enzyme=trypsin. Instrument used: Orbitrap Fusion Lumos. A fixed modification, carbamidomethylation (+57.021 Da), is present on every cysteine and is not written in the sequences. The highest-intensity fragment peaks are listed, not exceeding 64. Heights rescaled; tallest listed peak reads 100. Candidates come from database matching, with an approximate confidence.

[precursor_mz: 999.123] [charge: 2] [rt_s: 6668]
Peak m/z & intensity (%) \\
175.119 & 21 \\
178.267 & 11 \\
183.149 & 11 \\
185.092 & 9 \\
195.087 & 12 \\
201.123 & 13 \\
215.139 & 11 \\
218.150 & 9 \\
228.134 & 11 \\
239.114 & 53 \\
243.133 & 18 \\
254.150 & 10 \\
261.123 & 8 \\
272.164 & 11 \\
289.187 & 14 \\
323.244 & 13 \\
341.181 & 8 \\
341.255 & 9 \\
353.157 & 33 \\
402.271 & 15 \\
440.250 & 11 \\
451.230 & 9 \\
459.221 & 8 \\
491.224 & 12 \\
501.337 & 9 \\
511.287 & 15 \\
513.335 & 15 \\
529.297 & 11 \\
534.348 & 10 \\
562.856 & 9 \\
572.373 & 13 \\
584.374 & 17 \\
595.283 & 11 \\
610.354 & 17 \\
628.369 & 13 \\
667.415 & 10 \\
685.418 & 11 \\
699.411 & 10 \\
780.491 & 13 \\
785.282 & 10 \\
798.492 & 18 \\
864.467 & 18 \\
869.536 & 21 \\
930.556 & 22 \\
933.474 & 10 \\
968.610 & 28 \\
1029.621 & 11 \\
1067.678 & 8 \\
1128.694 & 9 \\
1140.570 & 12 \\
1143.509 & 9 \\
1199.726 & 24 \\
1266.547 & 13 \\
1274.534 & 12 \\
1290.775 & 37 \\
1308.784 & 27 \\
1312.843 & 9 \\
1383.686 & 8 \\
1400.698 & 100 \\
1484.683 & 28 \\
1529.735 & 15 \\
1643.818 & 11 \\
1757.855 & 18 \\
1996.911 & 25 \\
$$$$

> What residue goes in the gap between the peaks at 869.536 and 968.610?
Here the gap is 99.074, a match for valine (V) with its residue mass of 99.068.

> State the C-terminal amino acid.
Lysine, written K.

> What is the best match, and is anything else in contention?
#1 KLVTAATIAVVGTTVAVIAAK | almost certain

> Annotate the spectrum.
m/z 968.610: b10
m/z 1308.784: b14-H2O
m/z 1199.726: y13
m/z 930.556: y10
m/z 869.536: b9
m/z 798.492: b17++
m/z 584.374: b6
m/z 402.271: y4
m/z 513.335: b5
m/z 289.187: y3
m/z 780.491: b8-H2O
m/z 572.373: y6
m/z 201.123: y2-NH3
m/z 323.244: b3-H2O
m/z 1029.621: y11
m/z 272.164: y3-NH3
m/z 685.418: b7
m/z 534.348: b11++
m/z 667.415: b7-H2O
m/z 341.255: b3
m/z 1128.694: y12
m/z 501.337: y5
m/z 218.150: y2
m/z 562.856: b12++
m/z 1312.843: y14
m/z 1067.678: b11

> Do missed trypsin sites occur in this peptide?
1 (after K1).

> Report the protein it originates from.
Mitofilin (g.31313, A0A1B6FMU5, Cuerna arida), residues 54 to 74.